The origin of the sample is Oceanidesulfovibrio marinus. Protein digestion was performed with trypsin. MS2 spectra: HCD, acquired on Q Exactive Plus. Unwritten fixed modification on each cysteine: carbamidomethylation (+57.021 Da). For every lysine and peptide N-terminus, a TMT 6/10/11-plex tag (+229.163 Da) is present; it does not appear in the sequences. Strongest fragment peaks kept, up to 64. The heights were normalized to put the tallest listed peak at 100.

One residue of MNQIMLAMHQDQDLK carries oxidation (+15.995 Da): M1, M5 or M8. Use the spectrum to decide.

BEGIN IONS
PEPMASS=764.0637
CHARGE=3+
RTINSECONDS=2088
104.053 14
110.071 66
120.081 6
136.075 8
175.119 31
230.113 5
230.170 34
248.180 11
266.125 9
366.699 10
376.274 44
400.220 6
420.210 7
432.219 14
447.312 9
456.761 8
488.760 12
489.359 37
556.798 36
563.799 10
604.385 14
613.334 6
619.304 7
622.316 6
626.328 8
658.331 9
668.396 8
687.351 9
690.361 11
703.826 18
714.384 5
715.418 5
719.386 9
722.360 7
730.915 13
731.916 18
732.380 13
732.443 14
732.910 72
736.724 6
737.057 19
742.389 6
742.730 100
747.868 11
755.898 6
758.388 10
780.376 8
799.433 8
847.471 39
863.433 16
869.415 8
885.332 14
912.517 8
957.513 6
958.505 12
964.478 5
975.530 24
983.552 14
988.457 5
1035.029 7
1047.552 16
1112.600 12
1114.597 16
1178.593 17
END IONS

Putting the modification on M1 matches b3 at 619.304 and b4 at 732.380; putting it on M5 does not. It is M1, and not M8, that fits b4 at 732.380, b5 at 863.433 and b7 at 1047.552. M1 carries the modification: M(+15.99)NQIMLAMHQDQDLK.

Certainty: 0.99
Peak labels:
- immonium M, 104.053
- immonium H, 110.071
- whole tag, 230.170
- HQ internal, 266.125
- y1, 376.274
- y2, 489.359
- y7^2+, 556.798
- y3, 604.385
- b3, 619.304
- y8^2+, 622.316
- b9^2+, 658.331
- b4-CH4SO, 668.396
- y10^2+, 714.384
- y4-NH3, 715.418
- b10^2+, 722.360
- b4, 732.380
- y4, 732.443
- precursor-CH4SO^3+, 742.730
- precursor-NH3^3+, 758.388
- b5-CH4SO, 799.433
- y5, 847.471
- b5, 863.433
- b6-CH4SO, 912.517
- y6-H2O, 957.513
- b6-H2O, 958.505
- y6, 975.530
- b7-CH4SO, 983.552
- b7, 1047.552
- y7, 1112.600
- b8-CH4SO, 1114.597
- b8, 1178.593